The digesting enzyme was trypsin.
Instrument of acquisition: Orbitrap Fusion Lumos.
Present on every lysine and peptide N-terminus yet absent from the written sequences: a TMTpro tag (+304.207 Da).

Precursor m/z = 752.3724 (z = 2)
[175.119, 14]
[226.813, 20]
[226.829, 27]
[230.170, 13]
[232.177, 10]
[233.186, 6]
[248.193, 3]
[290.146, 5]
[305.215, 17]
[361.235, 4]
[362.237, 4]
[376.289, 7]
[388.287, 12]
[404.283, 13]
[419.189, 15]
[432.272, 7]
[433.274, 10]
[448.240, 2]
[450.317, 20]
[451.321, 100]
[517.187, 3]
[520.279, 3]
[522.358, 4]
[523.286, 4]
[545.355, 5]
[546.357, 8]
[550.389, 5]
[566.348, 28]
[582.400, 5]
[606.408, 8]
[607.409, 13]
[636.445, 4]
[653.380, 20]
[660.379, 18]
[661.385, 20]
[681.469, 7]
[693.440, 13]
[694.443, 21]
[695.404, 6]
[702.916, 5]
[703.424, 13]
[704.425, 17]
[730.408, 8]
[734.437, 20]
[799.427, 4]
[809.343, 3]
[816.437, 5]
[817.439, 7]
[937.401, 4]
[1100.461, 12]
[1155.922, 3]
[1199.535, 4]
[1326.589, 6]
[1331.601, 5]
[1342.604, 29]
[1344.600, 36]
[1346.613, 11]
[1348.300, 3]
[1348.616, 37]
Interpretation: VYQFQDEDR (good)
PTMs: only the fixed ones; Precursor mass error: -1.6 ppm; Matched intensity: 14%; Backbone bonds with an ion: 6 of 8
Matched peaks: 175.119 -> y(1) | 290.146 -> y(2) | 419.189 -> y(3) | 809.343 -> y(6) | 937.401 -> y(7) | 1100.461 -> y(8) | 404.283 -> b(1) | 695.404 -> b(3) | 517.187 -> y(4)-NH3 | 376.289 -> a(1) | 305.215 -> cleaved tag